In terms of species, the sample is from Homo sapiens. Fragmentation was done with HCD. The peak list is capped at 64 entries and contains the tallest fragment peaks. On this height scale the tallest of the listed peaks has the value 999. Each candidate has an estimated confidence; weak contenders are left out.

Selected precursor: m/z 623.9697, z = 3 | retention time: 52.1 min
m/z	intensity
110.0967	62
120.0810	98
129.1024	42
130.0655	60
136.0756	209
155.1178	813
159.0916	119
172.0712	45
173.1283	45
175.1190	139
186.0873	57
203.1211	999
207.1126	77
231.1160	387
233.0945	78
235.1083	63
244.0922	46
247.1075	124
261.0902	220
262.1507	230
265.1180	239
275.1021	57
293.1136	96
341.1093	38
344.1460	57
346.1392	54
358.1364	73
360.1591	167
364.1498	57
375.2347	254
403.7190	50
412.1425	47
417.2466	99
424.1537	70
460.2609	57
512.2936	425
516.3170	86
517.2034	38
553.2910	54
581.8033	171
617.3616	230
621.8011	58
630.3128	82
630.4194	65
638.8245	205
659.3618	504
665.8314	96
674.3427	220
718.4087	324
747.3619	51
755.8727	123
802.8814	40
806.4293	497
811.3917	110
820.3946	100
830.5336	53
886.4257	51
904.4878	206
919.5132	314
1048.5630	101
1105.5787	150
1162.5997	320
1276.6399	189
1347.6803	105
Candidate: VMEYANGGELFFHLSR
Probability: 99%
Modified residues: none
Calculated monoisotopic mass: 1868.8880 Da
Intensity explained: 74%
Bonds covered: 14 of 15
Neutral mass: 1868.887 Da
Order not fixed by the main ion series: V1-M2
Ions assigned: a2 = 203.12; y5 = 659.36; y6 = 806.43; y4 = 512.29; b2 = 231.12; y10 = 1162.60; y7 = 919.51; y3 = 375.23; int EY-CO = 265.12; y2 = 262.15; int ME = 261.09; y12^2 = 674.34; immonium Y = 136.08; y11^2 = 638.82; y11 = 1276.64; y10^2 = 581.80; b3 = 360.16; y9 = 1105.58; y1 = 175.12; y13^2 = 755.87; y14-H2O^2 = 811.39; y12 = 1347.68; y8 = 1048.56; y14^2 = 820.39; immonium F = 120.08; int EY = 293.11; y12-NH3^2 = 665.83; y11-NH3^2 = 630.31; int ME-CO = 233.09; int YA-CO = 207.11; int NGGE = 358.14; int MEY = 424.15; int YA = 235.11; int AN = 186.09; y7^2 = 460.26; int EY-H2O = 275.10; int EYA = 364.15; y9^2 = 553.29; int EYA-H2O = 346.14; y13-NH3^2 = 747.36; y6^2 = 403.72; int GGE = 244.09; int NG = 172.07